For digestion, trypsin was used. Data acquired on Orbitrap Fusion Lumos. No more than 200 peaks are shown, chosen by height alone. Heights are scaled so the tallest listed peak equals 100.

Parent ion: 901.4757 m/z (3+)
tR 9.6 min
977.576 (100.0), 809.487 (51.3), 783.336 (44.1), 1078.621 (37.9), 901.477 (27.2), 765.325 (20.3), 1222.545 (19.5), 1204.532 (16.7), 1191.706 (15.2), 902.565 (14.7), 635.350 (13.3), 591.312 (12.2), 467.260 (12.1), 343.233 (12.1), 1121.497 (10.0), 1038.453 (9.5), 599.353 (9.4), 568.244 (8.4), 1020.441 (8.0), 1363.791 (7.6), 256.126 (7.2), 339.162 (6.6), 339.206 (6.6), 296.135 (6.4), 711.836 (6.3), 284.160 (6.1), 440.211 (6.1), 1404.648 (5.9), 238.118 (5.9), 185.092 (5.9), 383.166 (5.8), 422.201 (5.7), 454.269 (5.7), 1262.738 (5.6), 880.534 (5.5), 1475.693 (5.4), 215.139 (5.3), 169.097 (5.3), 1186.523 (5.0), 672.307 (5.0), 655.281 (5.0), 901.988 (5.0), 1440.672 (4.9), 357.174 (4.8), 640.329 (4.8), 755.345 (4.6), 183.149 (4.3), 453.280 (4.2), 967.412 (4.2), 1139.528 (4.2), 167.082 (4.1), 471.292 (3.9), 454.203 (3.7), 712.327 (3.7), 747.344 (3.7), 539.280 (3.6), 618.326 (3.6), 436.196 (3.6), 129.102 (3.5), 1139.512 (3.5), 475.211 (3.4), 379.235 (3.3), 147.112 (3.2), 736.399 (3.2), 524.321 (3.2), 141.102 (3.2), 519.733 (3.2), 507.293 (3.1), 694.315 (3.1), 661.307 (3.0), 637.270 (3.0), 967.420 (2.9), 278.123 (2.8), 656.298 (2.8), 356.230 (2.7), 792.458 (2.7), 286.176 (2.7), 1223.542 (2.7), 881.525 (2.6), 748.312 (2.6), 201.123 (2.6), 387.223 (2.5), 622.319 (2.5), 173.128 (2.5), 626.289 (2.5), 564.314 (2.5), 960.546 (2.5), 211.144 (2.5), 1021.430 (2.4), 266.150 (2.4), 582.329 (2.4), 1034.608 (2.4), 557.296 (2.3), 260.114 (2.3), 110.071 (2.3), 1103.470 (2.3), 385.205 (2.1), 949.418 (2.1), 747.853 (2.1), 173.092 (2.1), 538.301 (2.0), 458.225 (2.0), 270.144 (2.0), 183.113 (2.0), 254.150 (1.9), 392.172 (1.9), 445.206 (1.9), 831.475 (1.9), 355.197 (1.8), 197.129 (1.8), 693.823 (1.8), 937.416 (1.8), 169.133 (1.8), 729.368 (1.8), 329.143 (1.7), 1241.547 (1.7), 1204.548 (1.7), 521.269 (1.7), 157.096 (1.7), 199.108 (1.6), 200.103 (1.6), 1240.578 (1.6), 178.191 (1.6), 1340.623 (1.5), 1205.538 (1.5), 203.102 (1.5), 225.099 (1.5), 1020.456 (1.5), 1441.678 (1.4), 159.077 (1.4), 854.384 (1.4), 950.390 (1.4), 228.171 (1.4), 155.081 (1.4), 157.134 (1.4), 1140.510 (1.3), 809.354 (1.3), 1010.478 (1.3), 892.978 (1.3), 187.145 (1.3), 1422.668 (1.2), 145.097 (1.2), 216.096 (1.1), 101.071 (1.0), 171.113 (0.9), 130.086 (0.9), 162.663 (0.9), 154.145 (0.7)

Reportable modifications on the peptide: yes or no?
No reportable modification.

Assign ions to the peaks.
147.112 y_1, 343.233 y_3, 471.292 y_4, 599.353 y_5, 809.487 y_7, 977.576 y_9, 1078.621 y_10, 1191.706 y_11, 1262.738 y_12, 1363.791 y_13, 960.546 y_19 2+, 159.077 b_2, 296.135 b_3, 383.166 b_4, 454.203 b_5, 568.244 b_6, 655.281 b_7, 783.336 b_8, 392.172 b_8 2+, 967.420 b_10, 1038.453 b_11, 519.733 b_11 2+, 1139.512 b_12, 1440.672 b_15, 129.102 y_1-H2O, 130.086 y_1-NH3, 228.171 y_2-H2O, 453.280 y_4-H2O, 454.269 y_4-NH3, 582.329 y_5-NH3, 792.458 y_7-NH3, 278.123 b_3-H2O, 436.196 b_5-H2O, 637.270 b_7-H2O, 765.325 b_8-H2O, 949.418 b_10-H2O, 950.390 b_10-NH3, 475.211 b_10-H2O 2+, 1020.441 b_11-H2O, 1021.430 b_11-NH3, 1121.497 b_12-H2O, 1222.545 b_13-H2O, 661.307 b_14-H2O 2+, 1422.668 b_15-H2O, 711.836 b_15-H2O 2+, 712.327 b_15-NH3 2+, 747.344 b_16-H2O 2+, 755.345 a_8, 901.477 precursor 3+, 141.102 internal-PA-CO, 145.097 internal-AT-CO, 155.081 internal-AT-H2O, 157.096 internal-PS-CO, 167.082 internal-PS-H2O, 169.097 internal-PA, 169.133 internal-PV-CO, 171.113 internal-TP-CO, 173.092 internal-AT, 173.128 internal-TV-CO, 183.113 internal-TV-H2O, 183.149 internal-PI-CO, 185.092 internal-PS, 187.145 internal-IT-CO, 197.129 internal-PV, 199.108 internal-TP, 201.123 internal-TV, 203.102 internal-TT, 211.144 internal-PI, 215.139 internal-IT, 216.096 internal-SQ, 225.099 internal-SH, 266.150 internal-PAP, 270.144 internal-TPA, 286.176 internal-TAI, 357.174 internal-PSAT, 379.235 internal-PAPI, 387.223 internal-TAIT, 458.225 internal-PSATT, 467.260 internal-PIQQ, 507.293 internal-PAPIQ, 557.296 internal-PSATTV, 564.314 internal-PIQQP, 635.350 internal-PAPIQQ, 101.071 immonium Q, 110.071 immonium H, 747.853 b_16-H2O 2+ isotope, 1140.510 b_12 isotope, 1223.542 b_13-H2O isotope, 1441.678 b_15 isotope

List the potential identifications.
ASHSANSQPSATTVTAITPAPIQQPVK
Chance of being right: 99%